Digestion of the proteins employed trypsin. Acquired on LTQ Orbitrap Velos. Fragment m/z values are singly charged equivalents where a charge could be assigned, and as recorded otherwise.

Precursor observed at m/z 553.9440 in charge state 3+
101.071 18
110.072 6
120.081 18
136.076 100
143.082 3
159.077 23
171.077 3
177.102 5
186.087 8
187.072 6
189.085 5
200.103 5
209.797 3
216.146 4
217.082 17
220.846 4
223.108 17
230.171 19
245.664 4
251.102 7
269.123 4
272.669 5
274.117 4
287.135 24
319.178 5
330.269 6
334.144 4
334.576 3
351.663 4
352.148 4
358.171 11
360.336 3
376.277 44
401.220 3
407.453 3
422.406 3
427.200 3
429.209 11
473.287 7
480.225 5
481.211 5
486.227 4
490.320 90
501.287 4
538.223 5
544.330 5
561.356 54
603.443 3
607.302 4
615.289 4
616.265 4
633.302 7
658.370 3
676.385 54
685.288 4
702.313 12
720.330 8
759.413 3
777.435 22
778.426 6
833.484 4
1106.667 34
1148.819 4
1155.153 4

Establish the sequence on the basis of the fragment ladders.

A precursor at m/z 553.9440 with charge 3+ means a neutral mass of 1658.810 Da.

In the y series, reading runs from the C-terminus and begins at water plus a proton (19.018):
y1 376.277: +357.259 = K(+229.16)
y2 490.320: +114.043 = N
y3 561.356: +71.036 = A
y4 676.385: +115.029 = D
y5 777.435: +101.050 = T
MH+ exceeds the last y ion by 882.38, corresponding to a gap of unknown composition

b series from the N-terminal end, starting value H+ (1.007):
b2 159.077: +158.070 = a gap (could be A + S, or G + T, in either order)
b3 287.135: +128.058 = Q
b4 358.171: +71.036 = A
b5 429.209: +71.038 = A
b6 486.227: +57.018 = G
b7 633.302: +147.075 = F
b8 720.330: +87.028 = S

Between the cleavages of b 720.330 and y 777.435, by the precursor mass: 163.06 = Y

Reading, N- to C-terminus: [158.070]QAAGFSYTDANK(+229.16) (unresolved stretches are given as masses).

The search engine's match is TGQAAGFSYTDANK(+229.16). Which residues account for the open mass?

TG accounts for the 158.070 gap (calc. 158.069).
Whole peptide: calculated 1658.810 Da, measured 1658.810.

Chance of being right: 0.99
Peak annotations: 136.076 [imm Y]; 490.320 [y2]; 561.356 [y3]; 676.385 [y4]; 376.277 [y1]; 287.135 [b3]; 159.077 [b2]; 777.435 [y5]; 230.171 [tag ion]; 101.071 [imm Q]; 120.081 [imm F]; 217.082 [internal TD]; 223.108 [internal SY-CO]; 702.313 [b8-H2O]; 429.209 [b5]; 358.171 [b4]; 720.330 [b8]; 186.087 [internal GQ]; 473.287 [y2-NH3]; 251.102 [internal SY]; 633.302 [b7]; 187.072 [internal DA]; 544.330 [y3-NH3]; 272.669 [y3-NH3^2+]; 200.103 [internal QA]; 189.085 [internal TD-CO]; 352.148 [internal SYT]; 486.227 [b6]; 245.664 [y2^2+]; 615.289 [b7-H2O]; 269.123 [b3-H2O]; 607.302 [y9-H2O^2+]; 616.265 [b7-NH3]; 143.082 [internal AA]; 759.413 [y5-H2O]; 658.370 [y4-H2O]